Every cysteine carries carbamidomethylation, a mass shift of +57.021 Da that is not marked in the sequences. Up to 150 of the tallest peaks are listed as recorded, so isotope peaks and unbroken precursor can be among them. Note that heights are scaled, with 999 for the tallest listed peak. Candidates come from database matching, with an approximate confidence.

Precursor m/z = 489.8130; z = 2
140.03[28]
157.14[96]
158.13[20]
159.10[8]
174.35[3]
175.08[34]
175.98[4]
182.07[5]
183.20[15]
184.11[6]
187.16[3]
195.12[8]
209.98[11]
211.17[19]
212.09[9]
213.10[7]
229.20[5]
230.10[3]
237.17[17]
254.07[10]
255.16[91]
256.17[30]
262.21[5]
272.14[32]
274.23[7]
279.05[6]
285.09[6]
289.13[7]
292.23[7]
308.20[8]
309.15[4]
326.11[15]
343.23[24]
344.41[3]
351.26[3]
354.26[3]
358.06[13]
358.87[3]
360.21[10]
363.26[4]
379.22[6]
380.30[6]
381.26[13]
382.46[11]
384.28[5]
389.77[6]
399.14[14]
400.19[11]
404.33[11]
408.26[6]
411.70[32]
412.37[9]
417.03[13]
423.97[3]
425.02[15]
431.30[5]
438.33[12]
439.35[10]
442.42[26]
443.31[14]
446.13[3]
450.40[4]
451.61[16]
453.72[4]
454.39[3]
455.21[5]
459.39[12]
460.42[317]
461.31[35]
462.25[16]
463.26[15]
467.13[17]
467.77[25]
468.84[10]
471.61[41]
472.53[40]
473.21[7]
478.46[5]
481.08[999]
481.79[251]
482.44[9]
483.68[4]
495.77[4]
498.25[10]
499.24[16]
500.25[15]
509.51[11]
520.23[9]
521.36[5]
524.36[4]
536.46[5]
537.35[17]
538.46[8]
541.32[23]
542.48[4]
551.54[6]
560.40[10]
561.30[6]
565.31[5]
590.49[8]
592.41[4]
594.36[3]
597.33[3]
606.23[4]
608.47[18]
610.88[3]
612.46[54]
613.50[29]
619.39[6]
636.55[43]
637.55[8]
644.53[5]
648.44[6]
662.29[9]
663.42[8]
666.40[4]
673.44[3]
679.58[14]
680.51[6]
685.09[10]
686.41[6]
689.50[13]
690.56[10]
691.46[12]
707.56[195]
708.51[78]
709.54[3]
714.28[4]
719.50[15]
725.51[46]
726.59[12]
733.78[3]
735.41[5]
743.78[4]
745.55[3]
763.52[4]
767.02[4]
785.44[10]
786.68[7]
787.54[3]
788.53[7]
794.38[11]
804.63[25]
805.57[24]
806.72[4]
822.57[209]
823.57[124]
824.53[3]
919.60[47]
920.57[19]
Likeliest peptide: RPLAVVAPR
Match probability: 99%
Molecular formula: C44H79N15O10; Calculated monoisotopic mass: 977.6134 Da; Precursor error: -2.0 ppm; Intensity explained: 58%; Bonds covered: 8 of 8; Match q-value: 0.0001; Taxon: Trypanosoma brucei; Observed mass: 977.611 Da; Order taken from the database: none
Fragment assignments: [(175.08, "y1+"), (272.14, "y2+"), (343.23, "y3+"), (442.42, "y4+"), (541.32, "y5+"), (612.46, "y6+"), (725.51, "y7+"), (822.57, "y8+"), (636.55, "b6+"), (707.56, "b7+"), (804.63, "b8+"), (157.14, "y1-H2O+"), (255.16, "y2-NH3+"), (481.08, "precursor-H2O++"), (481.79, "precursor-NH3++"), (542.48, "y5+ 13C"), (637.55, "b6+ 13C"), (726.59, "y7+ 13C"), (823.57, "y8+ 13C")]

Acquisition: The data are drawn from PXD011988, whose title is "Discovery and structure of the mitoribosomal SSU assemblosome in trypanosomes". Source species: Trypanosoma brucei brucei TREU927. Experimental condition: strain: TREU927; material: affinity-purified mitoribosomal small subunit assembly intermediate. Enzymatic digestion was performed using trypsin. These spectra were measured on LTQ Orbitrap Elite. Expect fragment mass errors of up to 0.5 m/z.